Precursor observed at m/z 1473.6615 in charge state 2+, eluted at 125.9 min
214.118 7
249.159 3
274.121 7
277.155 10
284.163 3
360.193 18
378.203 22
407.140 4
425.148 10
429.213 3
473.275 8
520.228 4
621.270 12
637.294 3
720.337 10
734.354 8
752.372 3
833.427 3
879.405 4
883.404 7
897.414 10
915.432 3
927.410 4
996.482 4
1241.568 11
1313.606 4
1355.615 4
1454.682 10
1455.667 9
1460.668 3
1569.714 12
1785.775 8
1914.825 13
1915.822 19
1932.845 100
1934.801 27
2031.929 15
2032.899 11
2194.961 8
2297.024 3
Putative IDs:
1) LYTLC(+57.02)TYVPC(+57.02)TNFHGLTNVNVDSEE - high
Modifications: carbamidomethylation on C5 and carbamidomethylation on C10
Elemental formula: C128H192N32O44S2
Matched intensity: 66%
Protein match: Large ribosomal subunit protein eL31 (rpl-31, Q9U332)
Order not shown by the fragments: L1-Y2, L4-T6, P9-N12, H14-E25
Ions assigned:
- 1313.606: y12+
- 1460.668: y13+
- 1932.845: y17+
- 2031.929: y18+
- 2194.961: y19+
- 277.155: b2+
- 378.203: b3+
- 752.372: b6+
- 915.432: b7+
- 1914.825: y17-H2O+
- 1915.822: y17-NH3+
- 360.193: b3-H2O+
- 473.275: b4-H2O+
- 734.354: b6-H2O+
- 897.414: b7-H2O+
- 996.482: b8-H2O+
- 249.159: a2+
- 214.118: NV internal
- 274.121: LC(+57.02) internal
- 407.140: C(+57.02)TY-H2O internal
- 425.148: C(+57.02)TY internal
- 429.213: TNVN internal
- 520.228: YVPC(+57.02) internal

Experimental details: The specimen is from Caenorhabditis elegans. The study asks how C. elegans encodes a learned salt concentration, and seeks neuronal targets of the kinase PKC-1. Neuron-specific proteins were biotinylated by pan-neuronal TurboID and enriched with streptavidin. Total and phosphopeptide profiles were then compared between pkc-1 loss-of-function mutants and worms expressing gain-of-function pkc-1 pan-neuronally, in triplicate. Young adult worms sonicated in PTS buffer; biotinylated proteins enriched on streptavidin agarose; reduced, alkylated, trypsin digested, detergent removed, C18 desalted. Sample details: material: whole animals, neuronal proteins labelled by TurboID; genotype: pan-neuronal pkc-1(A160E) gain of function; pan-neuronal TurboID; time: young adult; extract: streptavidin-enriched proteins, total peptides. The protein sample was treated with trypsin for digestion. Mass spectrometer Q Exactive HF, fragmentation HCD.